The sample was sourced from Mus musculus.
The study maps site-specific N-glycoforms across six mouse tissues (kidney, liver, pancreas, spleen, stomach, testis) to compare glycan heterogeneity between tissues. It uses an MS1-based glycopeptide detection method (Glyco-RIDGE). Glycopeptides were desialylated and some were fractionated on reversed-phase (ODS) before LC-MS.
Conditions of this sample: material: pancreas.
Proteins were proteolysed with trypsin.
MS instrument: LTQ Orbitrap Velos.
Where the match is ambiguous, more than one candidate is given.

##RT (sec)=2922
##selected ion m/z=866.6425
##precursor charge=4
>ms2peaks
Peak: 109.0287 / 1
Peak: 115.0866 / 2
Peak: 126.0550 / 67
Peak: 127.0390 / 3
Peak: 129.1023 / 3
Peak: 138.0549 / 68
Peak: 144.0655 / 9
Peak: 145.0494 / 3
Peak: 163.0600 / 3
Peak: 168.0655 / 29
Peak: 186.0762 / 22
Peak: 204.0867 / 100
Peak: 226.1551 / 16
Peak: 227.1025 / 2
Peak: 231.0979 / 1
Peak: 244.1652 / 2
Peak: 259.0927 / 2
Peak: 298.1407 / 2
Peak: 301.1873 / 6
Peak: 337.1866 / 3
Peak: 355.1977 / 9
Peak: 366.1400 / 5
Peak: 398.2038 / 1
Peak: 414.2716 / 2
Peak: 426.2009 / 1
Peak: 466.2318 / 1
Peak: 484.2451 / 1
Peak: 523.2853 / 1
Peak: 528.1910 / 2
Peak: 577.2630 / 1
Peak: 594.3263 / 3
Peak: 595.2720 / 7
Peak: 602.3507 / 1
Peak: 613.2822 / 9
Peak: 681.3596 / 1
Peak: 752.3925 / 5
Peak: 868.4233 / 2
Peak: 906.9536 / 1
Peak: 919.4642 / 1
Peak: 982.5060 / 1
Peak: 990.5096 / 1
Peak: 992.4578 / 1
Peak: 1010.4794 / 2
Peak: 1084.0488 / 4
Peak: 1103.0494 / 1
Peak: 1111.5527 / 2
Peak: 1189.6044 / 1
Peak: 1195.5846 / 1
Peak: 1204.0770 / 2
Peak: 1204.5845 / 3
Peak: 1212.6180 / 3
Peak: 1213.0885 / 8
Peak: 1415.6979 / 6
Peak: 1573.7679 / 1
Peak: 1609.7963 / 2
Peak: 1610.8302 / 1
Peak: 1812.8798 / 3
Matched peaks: y2+ +PK 244.1652, y3+ +G 301.1873, y4+ +L 414.2716, y6+ +ST 602.3507, y12+ 1212.6180, y20++ 982.5060, b2+ +EE 259.0927, b4+ +PK 484.2451, b5+ +E 613.2822, b10+ 1010.4794, y1-H2O+ 129.1023, y2-H2O+ 226.1551, y12-NH3+ 1195.5846, b4-H2O+ 466.2318, b5-H2O+ 595.2720, b5-H2O++ 298.1407, a2+ 231.0979, ox HexNAc fragment 138.0549, ox HexNAc fragment 144.0655, ox HexNAc-2H2O 168.0655, ox HexNAc-H2O 186.0762, ox HexNAc 204.0867, ox HexHexNAc 366.1400, ox Hex2HexNAc 528.1910, Y0++ 1111.5527, Y1++ 1213.0885, int(EP) 227.1025, int(EPK-H2O) 337.1866, int(EPK) 355.1977, int(PAASA) 398.2038, int(PEAQ) 426.2009, int(PKEPA) 523.2853, int(PKEPAA) 594.3263
Putative peptide: EEPKEPAASAPEAQANSTLGPK carrying about 1241 Da of N-glycan of unsettled composition - good